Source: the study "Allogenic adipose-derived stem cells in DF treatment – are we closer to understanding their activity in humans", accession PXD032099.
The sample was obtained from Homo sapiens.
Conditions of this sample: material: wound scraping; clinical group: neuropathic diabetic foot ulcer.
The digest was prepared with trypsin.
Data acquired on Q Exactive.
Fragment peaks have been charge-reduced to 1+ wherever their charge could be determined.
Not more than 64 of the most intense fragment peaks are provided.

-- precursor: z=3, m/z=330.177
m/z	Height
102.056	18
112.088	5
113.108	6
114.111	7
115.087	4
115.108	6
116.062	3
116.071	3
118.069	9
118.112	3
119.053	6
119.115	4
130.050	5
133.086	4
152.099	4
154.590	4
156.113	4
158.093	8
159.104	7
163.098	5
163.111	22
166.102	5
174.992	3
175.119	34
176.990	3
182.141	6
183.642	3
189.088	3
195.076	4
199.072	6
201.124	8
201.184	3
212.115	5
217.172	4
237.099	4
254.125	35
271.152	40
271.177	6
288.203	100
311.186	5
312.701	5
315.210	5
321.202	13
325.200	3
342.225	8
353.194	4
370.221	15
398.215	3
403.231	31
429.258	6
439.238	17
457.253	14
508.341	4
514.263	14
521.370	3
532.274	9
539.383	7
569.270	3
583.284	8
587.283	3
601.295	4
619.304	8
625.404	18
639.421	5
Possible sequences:
* NRVSEDLR	secure
Modifications: none
Chemical formula: C39H69N15O15
Cleavages seen: 6 of 7
Organism: Homo sapiens
Observed mass: 987.509 Da
Peptide ends: one end was not made by the enzyme
Stretches of unproven order: N1-R2
Ions assigned: 175.119 [y1], 288.203 [y2], 403.231 [y3], 532.274 [y4], 619.304 [y5], 271.152 [b2], 370.221 [b3], 457.253 [b4], 158.093 [y1-NH3], 271.177 [y2-NH3], 514.263 [y4-H2O], 601.295 [y5-H2O], 254.125 [b2-NH3], 353.194 [b3-NH3], 439.238 [b4-H2O], 569.270 [b5-NH3], 342.225 [a3], 429.258 [a4], 102.056 [imm(E)], 112.088 [imm(R-NH3)]